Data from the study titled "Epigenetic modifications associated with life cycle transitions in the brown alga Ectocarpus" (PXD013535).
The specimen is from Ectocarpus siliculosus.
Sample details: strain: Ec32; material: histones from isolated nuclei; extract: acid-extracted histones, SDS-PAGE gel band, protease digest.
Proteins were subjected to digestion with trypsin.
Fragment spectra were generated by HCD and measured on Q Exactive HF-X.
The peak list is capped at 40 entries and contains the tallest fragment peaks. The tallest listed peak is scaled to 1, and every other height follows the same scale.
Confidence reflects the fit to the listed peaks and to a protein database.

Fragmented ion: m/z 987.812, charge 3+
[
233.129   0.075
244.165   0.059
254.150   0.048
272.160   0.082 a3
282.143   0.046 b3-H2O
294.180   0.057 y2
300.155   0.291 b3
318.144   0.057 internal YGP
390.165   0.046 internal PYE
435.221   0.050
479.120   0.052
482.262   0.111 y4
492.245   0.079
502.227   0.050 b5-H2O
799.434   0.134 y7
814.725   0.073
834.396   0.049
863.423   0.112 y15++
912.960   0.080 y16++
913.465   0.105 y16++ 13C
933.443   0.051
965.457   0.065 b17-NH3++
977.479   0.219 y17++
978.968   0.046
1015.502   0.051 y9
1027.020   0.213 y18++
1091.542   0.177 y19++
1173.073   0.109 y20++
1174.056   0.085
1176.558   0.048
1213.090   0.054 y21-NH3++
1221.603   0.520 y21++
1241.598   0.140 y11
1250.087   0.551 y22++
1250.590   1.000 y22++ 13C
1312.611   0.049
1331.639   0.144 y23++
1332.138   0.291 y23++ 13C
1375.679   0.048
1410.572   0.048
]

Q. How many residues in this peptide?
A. It has 26 residues.

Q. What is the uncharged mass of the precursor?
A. Result 2960.414 Da; calc: (m/z − 1.00728) × 3.

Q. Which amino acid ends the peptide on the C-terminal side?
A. That is lysine (K).

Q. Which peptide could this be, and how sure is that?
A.
1. EGLYGPYEVEVQERAPETDFGISTFK (99%)

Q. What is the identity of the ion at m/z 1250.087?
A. The peak at m/z 1250.087 is assigned to y22++, which represents the last 22 residues (GPYEVEVQERAPETDFGISTFK), charge 2+.